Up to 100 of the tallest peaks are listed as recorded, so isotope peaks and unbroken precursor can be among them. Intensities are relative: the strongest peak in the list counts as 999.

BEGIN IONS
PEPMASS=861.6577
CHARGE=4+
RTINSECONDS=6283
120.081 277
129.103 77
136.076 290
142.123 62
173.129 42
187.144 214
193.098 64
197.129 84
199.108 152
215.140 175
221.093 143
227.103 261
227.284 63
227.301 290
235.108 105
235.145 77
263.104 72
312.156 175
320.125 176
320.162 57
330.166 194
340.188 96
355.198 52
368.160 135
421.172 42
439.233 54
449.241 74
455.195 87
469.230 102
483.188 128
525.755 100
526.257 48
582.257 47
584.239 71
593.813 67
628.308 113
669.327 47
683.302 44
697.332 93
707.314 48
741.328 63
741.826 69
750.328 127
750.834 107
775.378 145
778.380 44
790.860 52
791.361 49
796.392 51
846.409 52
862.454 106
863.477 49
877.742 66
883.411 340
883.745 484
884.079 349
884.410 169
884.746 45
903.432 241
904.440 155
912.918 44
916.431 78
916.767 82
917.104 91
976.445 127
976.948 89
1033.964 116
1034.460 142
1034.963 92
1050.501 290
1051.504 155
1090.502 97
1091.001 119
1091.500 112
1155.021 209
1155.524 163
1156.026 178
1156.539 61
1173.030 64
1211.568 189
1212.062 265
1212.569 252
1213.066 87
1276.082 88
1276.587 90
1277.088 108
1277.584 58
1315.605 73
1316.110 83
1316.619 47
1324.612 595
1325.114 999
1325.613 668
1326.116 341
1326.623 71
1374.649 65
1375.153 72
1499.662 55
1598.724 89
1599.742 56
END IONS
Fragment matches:
1325.11,y24^2+ isotope
1325.61,y24^2+ 2nd isotope
1324.61,y24^2+
1326.12,y24^2+ 3rd isotope
883.41,y16^2+
1050.50,y10
136.08,immonium Y
120.08,immonium F
1212.06,y22^2+ isotope
227.10,int. PE
1212.57,y22^2+ 2nd isotope
903.43,y9
187.14,a2
1155.02,y21^2+
330.17,b3
1211.57,y22^2+
1156.03,y21^2+ 2nd isotope
320.13,int. DFG
215.14,b2
312.16,b3-18
1155.52,y21^2+ isotope
1051.50,y10 isotope
904.44,y9 isotope
199.11,int. PE-28
775.38,y7
221.09,int. GY
1034.46,y19^2+ isotope
368.16,int. FGY
483.19,int. DFGY
976.45,y18^2+
1091.00,y20^2+ isotope
1033.96,y19^2+
628.31,y6
1091.50,y20^2+ 2nd isotope
1277.09,y23^2+ 2nd isotope
235.11,int. DF-28
469.23,int. PEIE
525.76,y10^2+
1090.50,y20^2+
340.19,int. PEI
1034.96,y19^2+ 2nd isotope
917.10,y25^3+ 2nd isotope
1276.59,y23^2+ isotope
976.95,y18^2+ isotope
1276.08,y23^2+
1213.07,y22^2+ 3rd isotope
197.13,b2-18
1316.11,y24-18^2+ isotope
916.77,y25^3+ isotope
916.43,y25^3+
129.10,y1-18
1315.61,y24-18^2+
263.10,int. DF
193.10,int. GY-28
1277.58,y23^2+ 3rd isotope
320.16,int. GYV
846.41,y8
796.39,b7
526.26,y10^2+ isotope
1316.62,y24-18^2+ 2nd isotope
778.38,b7-18
421.17,int. TDFG
Candidate sequences: {"LTDFGYVPEIEIDEGRDEESVFGAFGHEASK": "90%"}
PTMs: none
Matched intensity: 75%
Backbone bonds with an ion: 16 of 30
Protein match: Uncharacterized protein (At5g06590, A0A178UL20)
Location: 97-127
Protein's organism: Arabidopsis thaliana
Measured neutral mass: 3442.602 Da

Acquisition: The sample analysed here came from Arabidopsis thaliana. Sample conditions: strain: Col-0; material: seedlings, 7-day-old; extract: streptavidin pull-down of biotinylated proteins, on-bead trypsin digest. Proteolysis was carried out with trypsin. The measurements used Orbitrap Exploris 480 as the mass spectrometer and HCD for fragmentation.